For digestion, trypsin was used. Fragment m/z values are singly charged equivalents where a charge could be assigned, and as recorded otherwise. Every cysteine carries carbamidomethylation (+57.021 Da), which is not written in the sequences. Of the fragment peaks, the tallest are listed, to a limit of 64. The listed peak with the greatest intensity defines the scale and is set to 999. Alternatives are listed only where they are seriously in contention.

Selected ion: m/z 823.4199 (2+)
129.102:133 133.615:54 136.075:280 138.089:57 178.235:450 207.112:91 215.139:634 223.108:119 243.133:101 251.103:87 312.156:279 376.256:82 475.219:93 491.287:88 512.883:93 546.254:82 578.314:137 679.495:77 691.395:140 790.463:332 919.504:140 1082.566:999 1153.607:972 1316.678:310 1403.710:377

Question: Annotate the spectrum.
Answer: y3 376.256; y4 491.287; y5 578.314; y6 691.395; y7 790.463; y8 919.504; y9 1082.566; y10 1153.607; y11 1316.678; y12 1403.710; b2 243.133; y1-H2O 129.102; b3-H2O 312.156; b4-H2O 475.219; b5-H2O 546.254; a2 215.139; int SY-CO 223.108; int SY 251.103; immonium Y 136.075

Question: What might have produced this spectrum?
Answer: EISYAYEVLSDTKK
ID confidence: 0.99

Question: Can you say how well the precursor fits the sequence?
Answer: The error is +0.4 ppm relative to the theoretical m/z of 823.4196.

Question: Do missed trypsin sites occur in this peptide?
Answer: Yes: after K13 (1 in all).

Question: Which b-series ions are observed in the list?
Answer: b2.

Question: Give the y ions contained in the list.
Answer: y3, y4, y5, y6, y7, y8, y9, y10, y11 and y12.